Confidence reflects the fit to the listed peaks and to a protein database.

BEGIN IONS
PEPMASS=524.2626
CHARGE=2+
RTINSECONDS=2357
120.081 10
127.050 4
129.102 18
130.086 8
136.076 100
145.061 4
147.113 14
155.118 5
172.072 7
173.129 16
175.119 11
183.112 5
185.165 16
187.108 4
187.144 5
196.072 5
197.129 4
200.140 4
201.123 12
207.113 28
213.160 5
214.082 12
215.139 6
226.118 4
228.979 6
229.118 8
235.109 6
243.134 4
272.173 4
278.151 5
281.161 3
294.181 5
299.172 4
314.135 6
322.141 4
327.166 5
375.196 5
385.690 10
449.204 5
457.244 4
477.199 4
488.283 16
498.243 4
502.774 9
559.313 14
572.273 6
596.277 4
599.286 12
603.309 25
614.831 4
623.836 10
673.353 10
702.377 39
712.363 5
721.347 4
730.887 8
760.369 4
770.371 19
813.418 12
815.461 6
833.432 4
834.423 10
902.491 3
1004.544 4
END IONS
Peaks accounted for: 147.113 (y1); 278.151 (y2); 498.243 (y4); 599.286 (y5); 712.363 (y6); 813.418 (y7); 235.109 (b2); 770.371 (b7); 129.102 (y1-H2O); 130.086 (y1-NH3); 207.113 (a2); 322.141 (int TGY); 136.076 (Y immonium)
Rank 1: AYTLTGYMK
Certainty: confident, 99%
Modified residues: none
Elemental formula: C48H74N10O14S
Error: -0.0 ppm
Residues whose order the peaks leave open: A1-Y2, G6-Y7
Likely interfering peptide: GSSIVDLAER (2+, m/z 523.78): 145.061 (b2); 175.119 (y1); 375.196 (y3); 488.283 (y4); 603.309 (y5); 702.377 (y6); 815.461 (y7); 902.491 (y8)

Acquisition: Conditions of this sample: organism: Metallosphaera javensis and Candidatus Micrarchaeota ARM-1; material: whole cells; treatment: co-culture with symbiont ARM-1. Protease for the digest: trypsin. MS/MS on Orbitrap Exploris 480, fragmentation by HCD.